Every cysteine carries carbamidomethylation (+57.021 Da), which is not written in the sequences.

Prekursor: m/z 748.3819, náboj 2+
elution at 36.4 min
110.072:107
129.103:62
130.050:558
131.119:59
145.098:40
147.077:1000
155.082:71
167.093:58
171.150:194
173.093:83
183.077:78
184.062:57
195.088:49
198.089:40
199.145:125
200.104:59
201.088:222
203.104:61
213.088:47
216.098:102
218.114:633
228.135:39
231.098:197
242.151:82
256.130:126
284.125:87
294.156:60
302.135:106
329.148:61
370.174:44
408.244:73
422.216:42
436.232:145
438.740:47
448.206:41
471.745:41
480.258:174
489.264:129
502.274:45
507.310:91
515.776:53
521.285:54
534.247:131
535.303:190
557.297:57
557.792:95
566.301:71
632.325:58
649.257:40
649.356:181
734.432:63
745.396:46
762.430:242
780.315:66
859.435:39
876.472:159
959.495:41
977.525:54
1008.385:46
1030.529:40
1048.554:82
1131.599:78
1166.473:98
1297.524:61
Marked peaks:
ion	m/z
y1 +Q	147.077
y2 +A	218.114
y4 +TE	448.206
b2 +LQ	242.151
b4 +GH	436.232
b5 +V	535.303
b7 +NI	762.430
b8 +N	876.472
b8^2	438.740
b9 +T	977.525
b9^2	489.264
b10 +A	1048.554
y1-NH3	130.050
y2-H2O	200.104
y2-NH3	201.088
y3-H2O	329.148
b7-NH3	745.396
b9-H2O^2	480.258
b10-H2O^2	515.776
b11-H2O	1131.599
b11-H2O^2	566.301
a7	734.432
internal-TA-CO	145.098
internal-TA-H2O	155.082
internal-GH-CO	167.093
internal-TA	173.093
internal-GH	195.088
internal-NT-H2O	198.089
internal-TE-CO	203.104
internal-TE-H2O	213.088
internal-NT	216.098
internal-NI	228.135
internal-TE	231.098
internal-ATE-H2O	284.125
internal-GHV	294.156
internal-ATE	302.135
internal-QGHV	422.216
imm(H)	110.072
Call: LQGHVNINTATEAQ - 0.99
Mods: none
Theoretical neutral mass: 1494.7427 Da
Share of listed intensity explained: 73%
Cleavages seen: 9 of 13
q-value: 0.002
Measured neutral mass: 1494.749 Da
Residues whose order the peaks leave open: L1-Q2, G3-H4, N6-I7, T11-E12

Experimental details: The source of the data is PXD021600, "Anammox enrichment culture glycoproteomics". Organisms in this study: Candidatus Kuenenia stuttgartensis and Candidatus Brocadia sapporoensis. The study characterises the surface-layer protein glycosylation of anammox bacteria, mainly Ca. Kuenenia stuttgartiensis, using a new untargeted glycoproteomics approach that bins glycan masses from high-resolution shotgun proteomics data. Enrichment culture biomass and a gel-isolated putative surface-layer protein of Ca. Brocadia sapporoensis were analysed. The sample: material: enrichment culture biomass. Protein cleavage by trypsin. Fragment spectra were generated by HCD and measured on Q Exactive.